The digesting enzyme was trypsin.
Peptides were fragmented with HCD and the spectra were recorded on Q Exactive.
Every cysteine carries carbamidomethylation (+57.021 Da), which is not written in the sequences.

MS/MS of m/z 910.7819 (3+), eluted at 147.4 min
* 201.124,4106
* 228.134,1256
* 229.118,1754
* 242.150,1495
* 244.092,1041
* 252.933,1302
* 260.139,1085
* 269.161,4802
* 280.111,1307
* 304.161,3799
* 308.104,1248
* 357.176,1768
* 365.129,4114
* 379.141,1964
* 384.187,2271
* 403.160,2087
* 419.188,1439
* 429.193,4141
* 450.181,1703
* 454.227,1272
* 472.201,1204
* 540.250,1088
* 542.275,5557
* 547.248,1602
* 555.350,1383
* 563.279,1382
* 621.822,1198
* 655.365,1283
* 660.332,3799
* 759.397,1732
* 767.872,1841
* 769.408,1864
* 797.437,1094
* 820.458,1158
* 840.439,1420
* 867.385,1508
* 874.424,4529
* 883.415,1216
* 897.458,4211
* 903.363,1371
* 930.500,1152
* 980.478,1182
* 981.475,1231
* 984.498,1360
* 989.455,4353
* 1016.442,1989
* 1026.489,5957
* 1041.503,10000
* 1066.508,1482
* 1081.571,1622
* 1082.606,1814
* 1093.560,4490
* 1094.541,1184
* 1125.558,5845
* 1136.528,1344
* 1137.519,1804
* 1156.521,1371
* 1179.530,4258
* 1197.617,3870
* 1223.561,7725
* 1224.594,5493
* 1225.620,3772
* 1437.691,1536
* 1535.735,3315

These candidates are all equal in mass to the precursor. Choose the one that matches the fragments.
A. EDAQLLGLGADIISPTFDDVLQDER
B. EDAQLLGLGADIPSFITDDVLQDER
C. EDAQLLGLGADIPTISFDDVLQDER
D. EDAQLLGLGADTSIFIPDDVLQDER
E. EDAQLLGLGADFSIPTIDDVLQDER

C

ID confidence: fairly high
Ion assignments: y2 = 304.161; y3 = 419.188; y4 = 547.248; y5 = 660.332; y6 = 759.397; y7 = 874.424; y8 = 989.455; y9 = 1136.528; y10 = 1223.561; y12 = 1437.691; y13++ = 767.872; b8 = 840.439; b9 = 897.458; b11-NH3 = 1066.508; internal GLG = 228.134; internal LGA = 242.150; internal GAD = 244.092; internal LQD = 357.176